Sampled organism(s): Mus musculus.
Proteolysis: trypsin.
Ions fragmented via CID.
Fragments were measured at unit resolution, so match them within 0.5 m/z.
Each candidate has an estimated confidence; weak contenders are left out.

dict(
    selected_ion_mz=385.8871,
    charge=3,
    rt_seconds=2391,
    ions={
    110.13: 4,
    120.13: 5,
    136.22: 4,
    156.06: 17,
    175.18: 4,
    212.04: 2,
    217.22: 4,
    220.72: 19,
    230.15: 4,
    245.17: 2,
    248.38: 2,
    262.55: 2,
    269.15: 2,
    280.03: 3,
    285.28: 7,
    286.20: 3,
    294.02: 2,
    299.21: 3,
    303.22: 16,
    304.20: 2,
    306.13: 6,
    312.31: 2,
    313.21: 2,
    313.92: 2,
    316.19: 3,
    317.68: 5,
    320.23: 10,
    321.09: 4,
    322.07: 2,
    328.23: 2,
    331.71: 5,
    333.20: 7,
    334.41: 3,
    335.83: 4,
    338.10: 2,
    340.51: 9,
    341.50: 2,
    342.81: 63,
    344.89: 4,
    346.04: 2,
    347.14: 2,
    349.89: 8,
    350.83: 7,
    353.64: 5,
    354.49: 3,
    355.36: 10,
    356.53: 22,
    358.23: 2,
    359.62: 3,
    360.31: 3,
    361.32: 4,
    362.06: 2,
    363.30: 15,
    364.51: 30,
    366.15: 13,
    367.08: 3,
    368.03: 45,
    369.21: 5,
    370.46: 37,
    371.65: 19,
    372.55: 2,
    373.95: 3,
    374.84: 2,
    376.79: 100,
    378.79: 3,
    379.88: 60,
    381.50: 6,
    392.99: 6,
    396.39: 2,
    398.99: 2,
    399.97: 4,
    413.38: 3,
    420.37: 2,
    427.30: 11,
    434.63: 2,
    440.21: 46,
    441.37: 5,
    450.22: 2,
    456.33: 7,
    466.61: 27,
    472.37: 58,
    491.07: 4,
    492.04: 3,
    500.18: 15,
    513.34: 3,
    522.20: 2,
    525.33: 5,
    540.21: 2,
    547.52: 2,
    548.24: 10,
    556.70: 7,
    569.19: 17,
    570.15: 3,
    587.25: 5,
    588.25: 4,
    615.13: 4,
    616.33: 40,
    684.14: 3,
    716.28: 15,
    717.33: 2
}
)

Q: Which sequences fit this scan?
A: [+229.1629]-LEPFHQR
Estimated confidence: 0.98

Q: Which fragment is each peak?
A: 342.81: y5^2; 379.88: parent-H2O^3; 472.37: b2; 440.21: y3; 220.72: y3^2; 569.19: b3; 303.22: y2; 716.28: b4; 427.30: b5^2; 441.37: y3 iso1; 587.25: y4; 570.15: b3 iso1; 717.33: b4 iso1

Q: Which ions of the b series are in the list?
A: b2, b3, b4 and b5.